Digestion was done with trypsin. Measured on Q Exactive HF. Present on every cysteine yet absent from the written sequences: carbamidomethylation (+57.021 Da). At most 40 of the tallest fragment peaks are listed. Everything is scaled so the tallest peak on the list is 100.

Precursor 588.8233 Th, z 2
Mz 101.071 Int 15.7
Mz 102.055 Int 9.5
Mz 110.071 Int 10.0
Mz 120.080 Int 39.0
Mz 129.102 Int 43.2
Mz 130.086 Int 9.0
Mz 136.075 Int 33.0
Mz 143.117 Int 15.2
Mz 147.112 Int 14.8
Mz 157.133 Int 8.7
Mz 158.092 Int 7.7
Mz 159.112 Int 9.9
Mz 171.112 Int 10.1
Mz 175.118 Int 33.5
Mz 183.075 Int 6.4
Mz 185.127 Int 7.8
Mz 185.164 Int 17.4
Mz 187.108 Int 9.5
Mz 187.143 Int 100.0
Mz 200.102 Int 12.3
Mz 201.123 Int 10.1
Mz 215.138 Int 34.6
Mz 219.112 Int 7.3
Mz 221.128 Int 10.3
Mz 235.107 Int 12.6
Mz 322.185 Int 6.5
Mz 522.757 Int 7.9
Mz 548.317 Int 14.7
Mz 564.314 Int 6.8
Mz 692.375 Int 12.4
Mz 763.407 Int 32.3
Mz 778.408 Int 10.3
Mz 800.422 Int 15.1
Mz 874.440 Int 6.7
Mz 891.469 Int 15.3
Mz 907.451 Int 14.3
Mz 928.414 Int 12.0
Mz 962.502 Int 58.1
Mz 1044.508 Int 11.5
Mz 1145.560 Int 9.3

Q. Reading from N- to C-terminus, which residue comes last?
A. It is arginine (R).

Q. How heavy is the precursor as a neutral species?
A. 1175.632 Da [(m/z − 1.00728) × 2].

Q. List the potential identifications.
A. TIAQAQEIFR
Assignment confidence: 99%

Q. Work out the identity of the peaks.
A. immonium Q = 101.07 | immonium E = 102.06 | immonium F = 120.08 | int(IA-CO) = 157.13 | y1-NH3 = 158.09 | y1 = 175.12 | int(IA) = 185.13 | a2 = 187.14 | int(AQ) = 200.10 | b2 = 215.14 | y2 = 322.19 | y4 = 564.31 | y5 = 692.38 | y6 = 763.41 | y7-NH3 = 874.44 | y7 = 891.47 | y8 = 962.50

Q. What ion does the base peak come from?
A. Peak at m/z 187.143, assigned a2: the first 2 residues (TI), charge 1+, minus CO.

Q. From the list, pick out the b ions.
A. b2.

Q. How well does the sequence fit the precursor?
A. The error is +1.8 ppm relative to the theoretical m/z of 588.8222.